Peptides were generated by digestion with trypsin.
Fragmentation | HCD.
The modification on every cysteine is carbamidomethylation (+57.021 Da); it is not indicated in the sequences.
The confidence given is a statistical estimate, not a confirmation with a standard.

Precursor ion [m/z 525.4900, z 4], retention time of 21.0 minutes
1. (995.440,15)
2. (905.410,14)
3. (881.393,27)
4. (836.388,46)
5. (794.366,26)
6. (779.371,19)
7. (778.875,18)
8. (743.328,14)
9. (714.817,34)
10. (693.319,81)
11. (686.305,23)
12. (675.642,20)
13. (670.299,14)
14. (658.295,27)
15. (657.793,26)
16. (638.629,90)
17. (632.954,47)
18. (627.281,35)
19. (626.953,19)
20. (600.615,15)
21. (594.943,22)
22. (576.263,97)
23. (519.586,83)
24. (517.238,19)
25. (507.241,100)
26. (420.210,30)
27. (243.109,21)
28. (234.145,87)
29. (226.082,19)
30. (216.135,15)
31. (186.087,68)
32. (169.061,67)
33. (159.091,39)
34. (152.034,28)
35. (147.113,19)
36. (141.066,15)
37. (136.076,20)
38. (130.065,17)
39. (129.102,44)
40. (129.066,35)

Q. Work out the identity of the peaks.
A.
- 507.241: y5
- 638.629: y17^3+
- 234.145: y2
- 519.586: y14^3+
- 693.319: y6
- 186.087: b2
- 169.061: b2-NH3
- 836.388: y15^2+
- 129.102: y1-H2O
- 159.091: W immonium
- 420.210: y4
- 881.393: y8
- 794.366: y7
- 243.109: int(QN)
- 136.076: Y immonium
- 779.371: y14^2+ iso1
- 147.113: y1
- 778.875: y14^2+
- 995.440: y9
- 600.615: y16^3+
- 216.135: y2-H2O

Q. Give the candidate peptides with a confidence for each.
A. GQNQDYRGGKNSTWSGESK
Probability correct: 90%

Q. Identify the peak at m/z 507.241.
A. The peak at m/z 507.241 comes from y5, that is, the last 5 residues (SGESK), charge 1+.